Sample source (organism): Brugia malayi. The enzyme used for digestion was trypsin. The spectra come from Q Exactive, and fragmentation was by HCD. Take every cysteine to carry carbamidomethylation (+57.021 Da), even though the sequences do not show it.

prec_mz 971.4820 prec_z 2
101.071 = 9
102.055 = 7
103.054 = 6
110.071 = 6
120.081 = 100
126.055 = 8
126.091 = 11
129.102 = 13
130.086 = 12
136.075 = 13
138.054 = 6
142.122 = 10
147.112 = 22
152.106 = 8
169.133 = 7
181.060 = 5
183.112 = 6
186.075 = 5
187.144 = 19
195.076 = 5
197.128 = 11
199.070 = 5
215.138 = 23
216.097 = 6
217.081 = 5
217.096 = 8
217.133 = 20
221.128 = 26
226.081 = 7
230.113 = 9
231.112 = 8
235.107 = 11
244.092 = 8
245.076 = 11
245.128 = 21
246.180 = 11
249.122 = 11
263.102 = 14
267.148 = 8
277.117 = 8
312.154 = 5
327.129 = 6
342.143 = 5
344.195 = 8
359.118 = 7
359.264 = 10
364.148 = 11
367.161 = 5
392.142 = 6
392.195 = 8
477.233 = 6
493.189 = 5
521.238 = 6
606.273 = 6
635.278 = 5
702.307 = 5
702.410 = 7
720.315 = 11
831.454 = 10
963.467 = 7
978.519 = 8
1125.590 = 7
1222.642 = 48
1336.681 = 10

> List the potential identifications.
LTFDENPFFENTQLVK
Probability: 99%

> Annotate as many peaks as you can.
imm(F)	120.081
y10	1222.642
int. TF-CO	221.128
b2	215.138
y1	147.112
int. PF	245.128
int. PF-CO	217.133
a2	187.144
int. FD	263.102
y1-H2O	129.102
y1-NH3	130.086
int. FD-CO	235.107
b2-H2O	197.128
y2	246.180
int. TF	249.122
int. DE	245.076
int. TFD	364.148
b6	720.315
y11	1336.681
y7	831.454
y3	359.264
imm(Q)	101.071
int. TQ	230.113
y8	978.519
int. EN	244.092
b3-H2O	344.195
int. TF-H2O	231.112
int. PFF	392.195
int. FE	277.117
y6	702.410
int. EN-H2O	226.081
int. DEN	359.118
imm(E)	102.055
y9	1125.590
b4	477.233
int. NT	216.097
b5	606.273
int. PFFE	521.238
int. FDE	392.142
int. TFDE	493.189
int. DE-CO	217.081
b6-H2O	702.307
int. PFFEN	635.278

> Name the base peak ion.
Ion: imm(F). m/z: 120.081. Corresponds to the immonium ion of phenylalanine.

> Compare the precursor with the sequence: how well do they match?
That is an error of -1.3 ppm, since the calculated m/z is 971.4833.

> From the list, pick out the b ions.
b2, b4, b5 and b6.

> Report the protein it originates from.
BMA-SPR-2 (Bma-spr-2, A0A0H5SBS3), residues 127 to 142.